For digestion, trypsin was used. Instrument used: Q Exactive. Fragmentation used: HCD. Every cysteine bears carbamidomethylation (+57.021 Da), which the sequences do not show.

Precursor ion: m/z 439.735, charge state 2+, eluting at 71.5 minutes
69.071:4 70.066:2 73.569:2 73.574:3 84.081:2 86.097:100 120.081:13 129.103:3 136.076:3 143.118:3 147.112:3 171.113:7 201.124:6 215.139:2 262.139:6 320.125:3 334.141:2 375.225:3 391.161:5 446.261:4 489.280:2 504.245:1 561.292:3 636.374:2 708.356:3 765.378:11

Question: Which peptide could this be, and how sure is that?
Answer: IGFDAIDK, probability 99%

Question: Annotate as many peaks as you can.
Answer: 86.097: immonium L/I, 120.081: immonium F, 765.378: y7, 171.113: b2, 262.139: y2, 391.161: internal GFDA, 446.261: y4, 147.112: y1, 561.292: y5, 143.118: a2, 320.125: internal GFD, 708.356: y6, 129.103: y1-H2O, 375.225: y3, 84.081: immonium K-NH3, 334.141: internal FDA, 504.245: b5

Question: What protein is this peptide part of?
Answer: Arginine kinase 1 (NEMVEDRAFT_v1g79604, A7RER2), residues 326 to 333.